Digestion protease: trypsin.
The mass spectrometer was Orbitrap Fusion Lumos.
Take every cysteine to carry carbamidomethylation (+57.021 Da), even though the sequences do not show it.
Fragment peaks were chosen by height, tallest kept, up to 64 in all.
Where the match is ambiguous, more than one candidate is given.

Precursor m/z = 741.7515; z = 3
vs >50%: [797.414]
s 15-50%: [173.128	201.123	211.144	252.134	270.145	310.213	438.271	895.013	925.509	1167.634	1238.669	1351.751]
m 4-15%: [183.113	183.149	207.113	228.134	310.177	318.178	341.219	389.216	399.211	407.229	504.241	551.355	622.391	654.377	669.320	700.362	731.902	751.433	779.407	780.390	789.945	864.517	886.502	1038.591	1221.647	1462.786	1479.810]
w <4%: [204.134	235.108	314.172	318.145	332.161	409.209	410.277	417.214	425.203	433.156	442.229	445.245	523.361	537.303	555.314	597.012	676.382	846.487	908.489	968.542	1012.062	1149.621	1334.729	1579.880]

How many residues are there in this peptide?
Residue count: 21.

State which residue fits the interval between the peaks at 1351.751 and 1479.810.
Gap 128.059: glutamine (Q), residue mass 128.059.

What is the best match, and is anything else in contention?
VTSFPLVQIAEIKPPVDANGK
Assignment confidence: high

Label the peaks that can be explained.
- 173.13: a2
- 183.11: b2-H2O
- 183.15: int PL-CO
- 201.12: b2
- 204.13: y2
- 207.11: int SF-CO
- 211.14: int PL
- 228.13: int VQ
- 235.11: int SF
- 270.15: b3-H2O
- 310.21: int PLV
- 314.17: int IAE
- 318.18: y3
- 332.16: int SFP
- 341.22: int LVQ
- 389.22: y4
- 399.21: y8++
- 409.21: int PPVD
- 417.21: b4-H2O
- 438.27: int PLVQ
- 442.23: int QIAE
- 445.25: int SFPL
- 504.24: y5
- 551.36: int PLVQI
- 622.39: int PLVQIA
- 676.38: y13++
- 700.36: y7
- 731.90: y14-NH3++
- 779.41: y8-H2O
- 780.39: y8-NH3
- 789.95: y15++
- 797.41: y8
- 846.49: y16++
- 886.50: y17-NH3++
- 895.01: y17++
- 908.49: y9-NH3
- 925.51: y9
- 968.54: y18++
- 1012.06: y19++
- 1038.59: y10
- 1149.62: y11-H2O
- 1167.63: y11
- 1221.65: y12-NH3
- 1238.67: y12
- 1334.73: y13-NH3
- 1351.75: y13
- 1462.79: y14-NH3
- 1479.81: y14

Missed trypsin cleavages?
Count: 0.

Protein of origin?
LVIVD repeat protein (Fjoh_2960, A5FFN4), residues 71 to 91.

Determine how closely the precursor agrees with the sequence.
By calculation the m/z is 741.7510, which means an error of +0.7 ppm.

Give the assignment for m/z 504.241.
The ion y5 gives the peak at m/z 504.241; it corresponds to the last 5 residues (DANGK), charge 1+.